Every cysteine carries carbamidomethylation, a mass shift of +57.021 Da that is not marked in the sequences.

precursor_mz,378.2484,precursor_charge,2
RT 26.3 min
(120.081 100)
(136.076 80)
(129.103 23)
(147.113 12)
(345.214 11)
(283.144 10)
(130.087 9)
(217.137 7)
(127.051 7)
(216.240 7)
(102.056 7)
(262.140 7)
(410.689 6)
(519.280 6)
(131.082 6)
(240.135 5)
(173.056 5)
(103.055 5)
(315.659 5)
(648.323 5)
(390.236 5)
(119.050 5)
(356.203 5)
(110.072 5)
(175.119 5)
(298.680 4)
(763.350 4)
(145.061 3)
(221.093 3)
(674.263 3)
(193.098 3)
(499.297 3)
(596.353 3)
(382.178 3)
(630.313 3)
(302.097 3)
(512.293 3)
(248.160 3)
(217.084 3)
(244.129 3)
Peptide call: RPLGKGK (weak, 40%)
Observed mass: 754.482 Da
Peak identities:
y1-H2O: 129.103
y1: 147.113
y1-NH3: 130.087

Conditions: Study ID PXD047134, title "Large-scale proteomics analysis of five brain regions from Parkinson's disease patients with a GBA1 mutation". This sample is of Homo sapiens origin. Sample conditions: material: brain tissue; clinical group: idiopathic Parkinson's disease. The enzyme used for digestion was trypsin. Measured on Q Exactive HF (HCD).